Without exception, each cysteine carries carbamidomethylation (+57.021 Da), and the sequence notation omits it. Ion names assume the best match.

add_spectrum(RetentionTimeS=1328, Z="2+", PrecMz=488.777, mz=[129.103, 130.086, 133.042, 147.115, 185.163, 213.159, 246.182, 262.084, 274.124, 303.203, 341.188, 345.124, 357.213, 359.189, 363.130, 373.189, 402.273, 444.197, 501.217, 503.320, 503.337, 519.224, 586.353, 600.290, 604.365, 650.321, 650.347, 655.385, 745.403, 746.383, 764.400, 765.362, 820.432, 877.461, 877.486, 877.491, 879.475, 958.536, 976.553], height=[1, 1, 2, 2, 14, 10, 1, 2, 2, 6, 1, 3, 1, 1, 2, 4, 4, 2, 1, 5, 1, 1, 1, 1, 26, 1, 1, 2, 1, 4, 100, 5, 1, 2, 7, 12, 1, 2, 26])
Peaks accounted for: {"147.115": "y1 +K", "246.182": "y2 +V", "303.203": "y3 +G", "402.273": "y4 +V", "503.320": "y5 +T", "604.365": "y6 +T", "764.400": "y7 +C", "877.486": "y8 +L", "213.159": "b2 +VL", "373.189": "b3 +C", "129.103": "y1-H2O", "130.086": "y1-NH3", "586.353": "y6-H2O", "746.383": "y7-H2O", "185.163": "a2", "976.553": "p", "262.084": "int. CT", "274.124": "int. LC", "357.213": "int. TVGV", "133.042": "immonium C(cam)"}
Best candidate: VLCTTVGVK
Estimated probability: 0.99
Modifications: only the fixed ones
Chemical formula: C42H77N11O13S
Monoisotopic mass: 975.5423 Da
Explained intensity: 84%
Cleavages seen: 8 of 8
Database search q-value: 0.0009
Observed mass: 975.539 Da

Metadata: Organism of origin: Schistosoma haematobium. Sample conditions: strain: Egyptian strain. For digestion, trypsin was used. The peptides were measured on TripleTOF 5600.